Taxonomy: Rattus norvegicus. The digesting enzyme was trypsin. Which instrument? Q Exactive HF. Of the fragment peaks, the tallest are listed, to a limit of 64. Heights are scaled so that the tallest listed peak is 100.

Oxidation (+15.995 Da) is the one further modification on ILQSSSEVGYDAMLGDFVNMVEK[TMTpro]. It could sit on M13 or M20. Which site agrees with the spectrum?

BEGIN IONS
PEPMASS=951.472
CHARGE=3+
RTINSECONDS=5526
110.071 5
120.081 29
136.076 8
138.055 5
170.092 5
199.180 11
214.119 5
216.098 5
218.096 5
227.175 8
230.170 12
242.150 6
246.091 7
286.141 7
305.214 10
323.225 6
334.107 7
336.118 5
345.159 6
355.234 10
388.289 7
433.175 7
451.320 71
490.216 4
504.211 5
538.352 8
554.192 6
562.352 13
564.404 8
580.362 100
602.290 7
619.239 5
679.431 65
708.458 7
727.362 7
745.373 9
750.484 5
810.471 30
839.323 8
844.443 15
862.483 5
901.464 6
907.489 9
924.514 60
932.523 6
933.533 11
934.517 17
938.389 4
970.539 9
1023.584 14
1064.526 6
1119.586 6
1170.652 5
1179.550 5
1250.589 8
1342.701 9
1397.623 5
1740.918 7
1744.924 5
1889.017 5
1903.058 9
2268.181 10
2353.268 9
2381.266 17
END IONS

Localized to M13: ILQSSSEVGYDAM[Oxidation]LGDFVNMVEK[TMTpro]. Placement on M13 fits y4 at 810.471, y5 at 924.514 and y6 at 1023.584; placement on M20 does not.

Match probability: 99%
Ions assigned: 120.081 imm(F) | 136.076 imm(Y) | 199.180 a2 | 214.119 internal VN | 216.098 internal QS | 218.096 internal NM-CO | 227.175 b2 | 242.150 internal LQ | 246.091 internal NM | 286.141 internal EVG | 305.214 whole tag | 334.107 internal DAM[Oxidation] | 336.118 internal GYD | 345.159 internal VNM | 355.234 b3 | 433.175 internal M[Oxidation]LGD | 451.320 y1 | 562.352 y2-H2O | 580.362 y2 | 679.431 y3 | 727.362 b7-H2O | 745.373 b7 | 810.471 y4 | 844.443 b8 | 901.464 b9 | 907.489 y5-NH3 | 924.514 y5 | 1023.584 y6 | 1064.526 b10 | 1170.652 y7 | 1179.550 b11 | 1250.589 b12 | 1342.701 y9 | 1397.623 b13